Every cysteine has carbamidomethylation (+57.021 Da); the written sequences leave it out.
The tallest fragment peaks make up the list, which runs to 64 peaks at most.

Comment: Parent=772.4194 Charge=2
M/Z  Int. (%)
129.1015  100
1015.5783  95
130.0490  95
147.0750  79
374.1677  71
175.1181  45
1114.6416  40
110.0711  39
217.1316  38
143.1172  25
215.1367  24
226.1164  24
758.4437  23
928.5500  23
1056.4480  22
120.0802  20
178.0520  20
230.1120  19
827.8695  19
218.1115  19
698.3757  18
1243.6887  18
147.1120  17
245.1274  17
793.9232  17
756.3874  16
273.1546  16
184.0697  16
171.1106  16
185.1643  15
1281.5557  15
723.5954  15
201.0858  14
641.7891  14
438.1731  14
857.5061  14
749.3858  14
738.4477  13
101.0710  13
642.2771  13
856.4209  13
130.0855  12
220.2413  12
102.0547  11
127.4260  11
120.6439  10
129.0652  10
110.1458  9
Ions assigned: 175.1181 = y1 +R, 758.4437 = y6, 857.5061 = y7 +V, 928.5500 = y8 +A, 1015.5783 = y9 +S, 1114.6416 = y10 +V, 1243.6887 = y11 +E, 184.0697 = b3-H2O, 102.0547 = imm E
Interpretation: GSGVEVSAVKNLVER
Confidence in the match: 0.99
Other possibilities: nothing close
Elemental formula: C65H114N20O23 | Monoisotopic mass: 1542.8366 Da | Share of listed intensity explained: 23% | Cleavages seen: 7 of 14 | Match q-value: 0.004 | Source protein: Signal recognition particle protein (ffh, O69874) | Position in protein: 442-456 | Taxon: Streptomyces coelicolor | Measured neutral mass: 1542.824 Da | Stretches of unproven order: G1-V4, K10-E14

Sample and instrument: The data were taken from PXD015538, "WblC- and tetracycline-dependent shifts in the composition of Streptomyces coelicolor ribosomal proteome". Species: Streptomyces coelicolor A3(2). The digesting enzyme was trypsin. Fragmentation: HCD; instrument: Q Exactive.